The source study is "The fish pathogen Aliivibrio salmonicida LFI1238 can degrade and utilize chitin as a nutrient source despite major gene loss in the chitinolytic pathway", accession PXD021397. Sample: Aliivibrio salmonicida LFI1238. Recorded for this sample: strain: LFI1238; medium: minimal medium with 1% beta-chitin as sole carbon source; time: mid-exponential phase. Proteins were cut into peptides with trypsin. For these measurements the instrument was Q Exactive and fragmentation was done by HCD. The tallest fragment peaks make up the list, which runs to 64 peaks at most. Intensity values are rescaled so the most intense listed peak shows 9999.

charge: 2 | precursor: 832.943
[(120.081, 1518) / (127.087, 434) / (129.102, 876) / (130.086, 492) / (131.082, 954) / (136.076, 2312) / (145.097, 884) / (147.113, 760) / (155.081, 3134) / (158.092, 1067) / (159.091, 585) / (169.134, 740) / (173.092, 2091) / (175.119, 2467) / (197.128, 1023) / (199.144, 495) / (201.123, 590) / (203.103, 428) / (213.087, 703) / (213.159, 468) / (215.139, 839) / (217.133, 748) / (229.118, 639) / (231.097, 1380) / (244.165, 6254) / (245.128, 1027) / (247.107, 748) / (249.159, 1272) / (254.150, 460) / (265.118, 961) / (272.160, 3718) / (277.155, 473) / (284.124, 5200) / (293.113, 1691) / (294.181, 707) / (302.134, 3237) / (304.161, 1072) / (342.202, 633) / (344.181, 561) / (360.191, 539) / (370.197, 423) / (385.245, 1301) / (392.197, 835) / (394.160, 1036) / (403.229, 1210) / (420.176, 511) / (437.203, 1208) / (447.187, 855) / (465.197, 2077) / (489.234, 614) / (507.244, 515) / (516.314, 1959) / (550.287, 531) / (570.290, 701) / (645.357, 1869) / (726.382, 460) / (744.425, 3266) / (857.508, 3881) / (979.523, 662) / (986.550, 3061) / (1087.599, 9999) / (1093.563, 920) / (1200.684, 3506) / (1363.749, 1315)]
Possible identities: {"ATEYITEIVELVER": 0.99}
Modifications: none | Chemical formula: C74H121N17O26 | Theoretical neutral mass: 1663.8669 Da | Matched intensity: 71% | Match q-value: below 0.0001 | Measured neutral mass: 1663.871 Da
Peak labels: 175.119 [y1], 304.161 [y2], 403.229 [y3], 516.314 [y4], 645.357 [y5], 744.425 [y6], 857.508 [y7], 986.550 [y8], 1087.599 [y9], 1200.684 [y10], 1363.749 [y11], 173.092 [b2], 302.134 [b3], 465.197 [b4], 158.092 [y1-NH3], 155.081 [b2-H2O], 284.124 [b3-H2O], 447.187 [b4-H2O], 145.097 [a2], 437.203 [a4], 197.128 [int IT-H2O], 201.123 [int VE-CO], 203.103 [int TE-CO], 213.087 [int TE-H2O], 213.159 [int IV], 215.139 [int IT], 229.118 [int VE], 231.097 [int TE], 249.159 [int YI-CO], 265.118 [int EY-CO], 277.155 [int YI], 293.113 [int EY], 342.202 [int EIV], 344.181 [int ITE], 394.160 [int TEY], 507.244 [int TEYI], 136.076 [immonium Y]